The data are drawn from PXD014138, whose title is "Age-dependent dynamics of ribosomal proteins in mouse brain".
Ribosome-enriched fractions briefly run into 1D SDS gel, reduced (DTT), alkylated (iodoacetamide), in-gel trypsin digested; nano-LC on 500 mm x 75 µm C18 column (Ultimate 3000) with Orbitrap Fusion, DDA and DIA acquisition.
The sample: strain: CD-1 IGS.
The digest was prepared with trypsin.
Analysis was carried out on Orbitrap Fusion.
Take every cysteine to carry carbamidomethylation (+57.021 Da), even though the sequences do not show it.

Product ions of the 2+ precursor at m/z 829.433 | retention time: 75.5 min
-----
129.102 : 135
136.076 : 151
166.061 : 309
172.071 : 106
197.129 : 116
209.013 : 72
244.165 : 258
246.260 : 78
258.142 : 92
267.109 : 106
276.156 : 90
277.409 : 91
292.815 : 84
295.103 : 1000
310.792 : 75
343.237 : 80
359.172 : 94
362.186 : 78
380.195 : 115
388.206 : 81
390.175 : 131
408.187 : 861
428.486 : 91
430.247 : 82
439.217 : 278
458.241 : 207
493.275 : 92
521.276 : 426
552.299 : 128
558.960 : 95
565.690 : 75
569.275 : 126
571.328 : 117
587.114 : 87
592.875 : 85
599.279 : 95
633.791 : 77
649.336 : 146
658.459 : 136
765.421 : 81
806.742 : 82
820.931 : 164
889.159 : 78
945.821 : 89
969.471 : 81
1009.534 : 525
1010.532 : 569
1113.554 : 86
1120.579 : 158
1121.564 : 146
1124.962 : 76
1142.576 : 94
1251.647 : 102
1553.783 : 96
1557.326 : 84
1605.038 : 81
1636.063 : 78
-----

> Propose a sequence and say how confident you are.
(+27.99)-HELLQPFNVLYEK
Est. probability: 85%
Alternative assignments: something else - 15%

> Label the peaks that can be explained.
y1-H2O+ (129.102) | Y immonium (136.076) | b1+ (166.061) | y2-H2O+ (258.142) | a2+ (267.109) | y2+ (276.156) | b2+ (295.103) | int PFN (359.172) | a3+ (380.195) | b3-H2O+ (390.175) | b3+ (408.187) | y3+ (439.217) | int PFNV (458.241) | a4+ (493.275) | b4+ (521.276) | y4+ (552.299) | int PFNVL (571.328) | b5+ (649.336) | y6+ (765.421) | prec-NH3++ (820.931) | y8+ (1009.534) | y8+ 13C (1010.532) | y9-NH3+ (1120.579)

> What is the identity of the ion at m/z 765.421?
The ion at m/z 765.421 is y6+, corresponding to the last 6 residues (NVLYEK), charge 1+.

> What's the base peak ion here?
Peak at m/z 295.103, assigned b2+: the first 2 residues (HE), charge 1+.

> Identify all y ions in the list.
y2, y3, y4, y6 and y8.